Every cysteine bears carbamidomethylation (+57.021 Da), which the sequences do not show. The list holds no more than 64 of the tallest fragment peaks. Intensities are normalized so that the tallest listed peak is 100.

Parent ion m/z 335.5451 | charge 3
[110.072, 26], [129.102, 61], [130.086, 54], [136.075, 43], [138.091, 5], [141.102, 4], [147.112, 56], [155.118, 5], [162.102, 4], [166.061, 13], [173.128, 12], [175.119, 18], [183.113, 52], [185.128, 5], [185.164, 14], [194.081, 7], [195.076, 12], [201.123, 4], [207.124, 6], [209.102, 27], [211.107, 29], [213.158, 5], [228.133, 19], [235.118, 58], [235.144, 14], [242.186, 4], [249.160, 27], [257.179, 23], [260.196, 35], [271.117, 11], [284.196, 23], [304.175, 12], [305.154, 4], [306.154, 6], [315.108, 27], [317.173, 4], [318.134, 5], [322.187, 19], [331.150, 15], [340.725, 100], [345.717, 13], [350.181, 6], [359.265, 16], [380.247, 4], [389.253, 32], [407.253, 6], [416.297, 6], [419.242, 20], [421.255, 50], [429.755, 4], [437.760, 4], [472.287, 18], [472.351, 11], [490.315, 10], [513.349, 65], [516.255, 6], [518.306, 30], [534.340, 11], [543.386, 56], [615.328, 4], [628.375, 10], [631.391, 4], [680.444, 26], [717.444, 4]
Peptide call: LNPHALVIK (very high, 99%)
Molecular formula: C47H81N13O11 | Calculated monoisotopic mass: 1003.6179 Da | Bonds covered: 7 of 8 | Source protein: Protein FAM200C (FAM200C, Q8IZ13) | Position in protein: 273-281 | Species: Homo sapiens | Order not fixed by the main ion series: L1-N2
Assignments: y6^2 (340.725); y1-H2O (129.102); internal-PH (235.118); y5 (543.386); y1 (147.112); y1-NH3 (130.086); internal-HALV (421.255); y2 (260.196); y7^2 (389.253); internal-PHALV (518.306); b2-NH3 (211.107); internal-HA (209.102); y6 (680.444); imm(H) (110.072); internal-ALV (284.196); internal-PHAL (419.242); b2 (228.133); internal-HAL (322.187); y3 (359.265); internal-LV-CO (185.164); y4 (472.351); internal-PH-CO (207.124); internal-PHA (306.154); b5-NH3 (516.255); internal-AL (185.128); internal-LV (213.158); y2-H2O (242.186); y8-NH3^2 (437.760); internal-PHALVI (631.391)

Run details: The sample was prepared from Homo sapiens. Precursors were fragmented using HCD.